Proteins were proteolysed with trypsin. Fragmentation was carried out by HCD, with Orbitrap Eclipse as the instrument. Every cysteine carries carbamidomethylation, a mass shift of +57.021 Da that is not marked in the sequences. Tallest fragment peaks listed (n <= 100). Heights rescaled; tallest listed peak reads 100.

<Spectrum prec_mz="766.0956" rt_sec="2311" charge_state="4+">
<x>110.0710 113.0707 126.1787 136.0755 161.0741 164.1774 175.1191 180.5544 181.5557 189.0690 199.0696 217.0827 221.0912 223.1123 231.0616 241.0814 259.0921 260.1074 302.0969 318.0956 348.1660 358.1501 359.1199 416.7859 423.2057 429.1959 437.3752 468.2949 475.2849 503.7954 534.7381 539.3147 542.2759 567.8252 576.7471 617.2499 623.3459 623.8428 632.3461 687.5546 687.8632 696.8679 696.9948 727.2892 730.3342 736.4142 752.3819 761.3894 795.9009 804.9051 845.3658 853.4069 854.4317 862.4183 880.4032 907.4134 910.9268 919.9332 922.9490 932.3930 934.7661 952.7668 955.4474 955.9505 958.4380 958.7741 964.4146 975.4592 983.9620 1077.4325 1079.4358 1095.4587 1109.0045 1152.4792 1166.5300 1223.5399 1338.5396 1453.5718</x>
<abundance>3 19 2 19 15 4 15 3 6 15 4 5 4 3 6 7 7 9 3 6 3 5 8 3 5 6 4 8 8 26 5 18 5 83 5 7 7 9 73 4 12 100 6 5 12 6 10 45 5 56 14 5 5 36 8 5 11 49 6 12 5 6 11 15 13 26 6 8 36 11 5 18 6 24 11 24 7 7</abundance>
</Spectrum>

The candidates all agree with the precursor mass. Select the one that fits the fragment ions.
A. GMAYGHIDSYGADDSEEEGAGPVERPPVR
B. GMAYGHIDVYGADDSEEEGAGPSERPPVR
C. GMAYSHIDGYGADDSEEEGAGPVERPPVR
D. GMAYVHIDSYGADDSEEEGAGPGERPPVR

Selected: A, GMAYGHIDSYGADDSEEEGAGPVERPPVR.

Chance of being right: 0.99
Fragment annotation: Imm-H = 110.0710, Imm-Y = 136.0755, a2 = 161.0741, y1 = 175.1191, b2 = 189.0690, internal SE = 217.0827, internal YG = 221.0912, internal DD = 231.0616, internal EE-H2O = 241.0814, internal EE = 259.0921, b3 = 260.1074, internal ADD = 302.0969, internal DDS = 318.0956, internal YGH = 358.1501, internal GADD = 359.1199, y4 = 468.2949, y8++ = 475.2849, y9++ = 503.7954, y10++ = 539.3147, y11++ = 567.8252, b11++ = 576.7471, b6 = 617.2499, y12-H2O++ = 623.3459, y12-H2O++ isotope = 623.8428, y12++ = 632.3461, y13-H2O++ = 687.8632, y13++ = 696.8679, b14++ = 727.2892, b7 = 730.3342, y6-NH3 = 736.4142, y14-H2O++ = 752.3819, y14++ = 761.3894, y15-H2O++ = 795.9009, y15++ = 804.9051, b8 = 845.3658, y16-H2O++ = 853.4069, y16++ = 862.4183, y25+++ = 880.4032, y17-H2O++ = 910.9268, y17++ = 919.9332, b9 = 932.3930, y26+++ = 934.7661, y18++ = 955.4474, y18++ isotope = 955.9505, y27+++ = 958.4380, y27+++ isotope = 958.7741, y19-NH3++ = 975.4592, y19++ = 983.9620, b10 = 1095.4587, y21++ = 1109.0045, b11 = 1152.4792, y22++ = 1166.5300, b13 = 1338.5396, b14 = 1453.5718